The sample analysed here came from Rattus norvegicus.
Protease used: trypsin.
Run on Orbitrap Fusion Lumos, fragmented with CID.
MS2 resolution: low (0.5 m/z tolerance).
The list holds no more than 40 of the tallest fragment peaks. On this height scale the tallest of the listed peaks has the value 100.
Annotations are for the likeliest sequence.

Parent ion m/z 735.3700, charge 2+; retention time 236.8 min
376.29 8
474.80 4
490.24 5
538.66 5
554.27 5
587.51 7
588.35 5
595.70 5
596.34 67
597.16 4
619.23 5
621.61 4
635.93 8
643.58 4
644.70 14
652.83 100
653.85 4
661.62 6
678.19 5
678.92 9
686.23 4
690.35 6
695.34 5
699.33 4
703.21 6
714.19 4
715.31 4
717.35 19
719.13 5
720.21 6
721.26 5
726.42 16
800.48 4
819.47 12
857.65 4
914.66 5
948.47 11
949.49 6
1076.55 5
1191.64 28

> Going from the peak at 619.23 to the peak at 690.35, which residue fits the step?
The separation is 71.12, consistent with alanine (A) at residue mass 71.04.

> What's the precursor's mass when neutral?
The value is 1468.725 Da, the product of (m/z − 1.00728) and 2.

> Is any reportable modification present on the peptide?
Yes - a TMT 6/10/11-plex tag on the N-terminus.

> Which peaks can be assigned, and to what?
376.29 [y3-18]; 490.24 [b2]; 619.23 [b3]; 690.35 [b4]; 726.42 [p-18(2+)]; 819.47 [b5]; 948.47 [b6]; 949.49 [b6+i]; 1076.55 [b7]; 1191.64 [b8]

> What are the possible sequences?
- [TMT6plex]-LFEAEEQDLF - 99%

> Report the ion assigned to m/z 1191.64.
The ion at m/z 1191.64 is b8, corresponding to the first 8 residues (LFEAEEQD), charge 1+.

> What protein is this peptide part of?
EH domain-containing protein 1 (Ehd1, Q641Z6), residues 270 to 279 (other genes whose proteins hold it: 1).

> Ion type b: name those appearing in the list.
b2, b3, b4, b5, b6, b7 and b8.